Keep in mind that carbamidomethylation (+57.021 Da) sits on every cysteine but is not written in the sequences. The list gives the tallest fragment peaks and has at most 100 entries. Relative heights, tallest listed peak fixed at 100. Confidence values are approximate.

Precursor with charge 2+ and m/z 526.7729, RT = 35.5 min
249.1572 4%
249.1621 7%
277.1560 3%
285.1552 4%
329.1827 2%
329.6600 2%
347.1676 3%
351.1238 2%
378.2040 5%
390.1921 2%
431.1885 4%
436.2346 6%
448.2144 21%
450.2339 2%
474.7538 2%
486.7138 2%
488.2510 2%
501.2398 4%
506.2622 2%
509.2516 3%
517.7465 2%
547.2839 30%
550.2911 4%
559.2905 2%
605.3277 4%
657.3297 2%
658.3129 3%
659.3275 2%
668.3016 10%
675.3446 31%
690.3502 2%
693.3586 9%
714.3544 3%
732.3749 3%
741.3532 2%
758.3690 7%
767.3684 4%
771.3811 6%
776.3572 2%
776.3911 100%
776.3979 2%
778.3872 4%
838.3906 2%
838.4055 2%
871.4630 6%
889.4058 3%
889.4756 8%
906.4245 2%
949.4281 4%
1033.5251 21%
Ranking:
* YITQVTGDR, 99%
Formula: C45H73N13O16 | Precursor error: +1.4 ppm | Bond coverage: 6 of 8 | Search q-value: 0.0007 | Order not fixed by the main ion series: G7-R9
Fragment annotation: 347.1676 = y3, 448.2144 = y4, 547.2839 = y5, 675.3446 = y6, 776.3911 = y7, 889.4756 = y8, 277.1560 = b2, 378.2040 = b3, 506.2622 = b4, 605.3277 = b5, 431.1885 = y4-17, 657.3297 = y6-18, 658.3129 = y6-17, 329.6600 = y6-17^2, 871.4630 = y8-18, 436.2346 = y8-18^2, 488.2510 = b4-18, 249.1621 = a2, 329.1827 = internal-TQV

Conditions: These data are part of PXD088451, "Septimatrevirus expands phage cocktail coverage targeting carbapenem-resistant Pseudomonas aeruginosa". The digesting enzyme was trypsin. The peptides were measured on timsTOF HT.